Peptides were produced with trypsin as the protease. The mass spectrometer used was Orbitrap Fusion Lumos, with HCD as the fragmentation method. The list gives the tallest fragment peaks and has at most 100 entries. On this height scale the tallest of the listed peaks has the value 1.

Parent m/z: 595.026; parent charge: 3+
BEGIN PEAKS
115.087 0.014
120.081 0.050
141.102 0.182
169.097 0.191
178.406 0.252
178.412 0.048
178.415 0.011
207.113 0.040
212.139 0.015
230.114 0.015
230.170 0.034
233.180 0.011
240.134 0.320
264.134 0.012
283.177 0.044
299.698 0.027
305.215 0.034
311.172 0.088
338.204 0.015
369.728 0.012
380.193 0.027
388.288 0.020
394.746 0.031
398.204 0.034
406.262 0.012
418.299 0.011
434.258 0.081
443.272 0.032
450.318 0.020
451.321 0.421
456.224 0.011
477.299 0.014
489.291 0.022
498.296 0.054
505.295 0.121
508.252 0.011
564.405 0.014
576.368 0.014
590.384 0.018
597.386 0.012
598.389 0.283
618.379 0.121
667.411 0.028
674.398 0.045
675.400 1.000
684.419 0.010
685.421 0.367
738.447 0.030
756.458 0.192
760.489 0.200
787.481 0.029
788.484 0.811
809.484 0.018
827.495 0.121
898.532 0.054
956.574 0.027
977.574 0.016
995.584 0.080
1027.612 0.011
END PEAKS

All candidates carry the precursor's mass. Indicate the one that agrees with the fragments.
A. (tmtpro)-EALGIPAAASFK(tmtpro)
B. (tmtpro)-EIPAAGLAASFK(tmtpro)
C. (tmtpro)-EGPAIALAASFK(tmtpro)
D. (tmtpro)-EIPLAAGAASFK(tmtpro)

Choose A, (tmtpro)-EALGIPAAASFK(tmtpro). Per candidate, the matched b and y ions number 16 for A, 10 for B, 10 for C and 10 for D.

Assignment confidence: very strong
Fragment annotation:
120.081 immonium F
141.102 internal-PA-CO
169.097 internal-PA
230.114 internal-AAS
240.134 internal-PAA
299.698 y2++
305.215 tag ion
311.172 internal-PAAA
369.728 y4-H2O++
398.204 internal-PAAAS
406.262 a1+
434.258 b1+
451.321 y1+
477.299 a2+
489.291 y7-H2O++
498.296 y7++
505.295 b2+
590.384 a3+
598.389 y2+
618.379 b3+
667.411 y3-H2O+
675.400 b4+
685.421 y3+
738.447 y4-H2O+
756.458 y4+
760.489 a5+
788.484 b5+
809.484 y5-H2O+
827.495 y5+
898.532 y6+
956.574 b7+
977.574 y7-H2O+
995.584 y7+
1027.612 b8+